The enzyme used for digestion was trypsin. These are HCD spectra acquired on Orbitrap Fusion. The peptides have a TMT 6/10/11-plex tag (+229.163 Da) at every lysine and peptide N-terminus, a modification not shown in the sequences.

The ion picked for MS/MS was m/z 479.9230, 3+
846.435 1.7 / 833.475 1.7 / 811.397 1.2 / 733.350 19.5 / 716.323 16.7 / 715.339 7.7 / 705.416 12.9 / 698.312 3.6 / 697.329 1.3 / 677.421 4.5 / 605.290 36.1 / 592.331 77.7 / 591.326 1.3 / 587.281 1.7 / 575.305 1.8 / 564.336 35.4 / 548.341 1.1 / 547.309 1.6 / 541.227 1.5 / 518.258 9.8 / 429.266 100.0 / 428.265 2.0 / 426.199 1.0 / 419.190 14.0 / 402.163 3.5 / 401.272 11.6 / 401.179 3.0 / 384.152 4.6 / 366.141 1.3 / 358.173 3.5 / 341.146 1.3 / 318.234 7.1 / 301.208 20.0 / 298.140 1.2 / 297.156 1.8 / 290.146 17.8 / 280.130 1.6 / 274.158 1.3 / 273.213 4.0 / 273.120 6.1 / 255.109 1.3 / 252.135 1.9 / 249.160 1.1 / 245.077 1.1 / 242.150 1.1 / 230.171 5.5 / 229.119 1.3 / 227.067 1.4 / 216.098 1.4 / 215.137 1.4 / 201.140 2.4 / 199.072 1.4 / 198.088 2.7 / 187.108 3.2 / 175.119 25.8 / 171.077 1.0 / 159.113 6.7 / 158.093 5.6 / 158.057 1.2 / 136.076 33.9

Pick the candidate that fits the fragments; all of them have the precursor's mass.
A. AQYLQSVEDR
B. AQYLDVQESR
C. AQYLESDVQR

A; AQYLQSVEDR.

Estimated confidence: 99%
Peaks accounted for:
  136.076 imm Y
  158.093 y1-NH3
  159.113 internal SV-CO
  175.119 y1
  187.108 internal SV
  198.088 internal QS-H2O
  216.098 internal QS
  227.067 internal ED-H2O
  229.119 internal VE
  230.171 cleaved tag
  242.150 internal LQ
  245.077 internal ED
  273.120 y2-NH3
  273.213 a1
  290.146 y2
  301.208 b1
  358.173 y6-H2O²⁺
  401.179 y3-H2O
  401.272 a2
  402.163 y3-NH3
  419.190 y3
  429.266 b2
  518.258 y4
  564.336 a3
  575.305 b3-NH3
  587.281 y5-H2O
  592.331 b3
  605.290 y5
  677.421 a4
  705.416 b4
  715.339 y6-H2O
  716.323 y6-NH3
  733.350 y6
  833.475 b5
  846.435 y7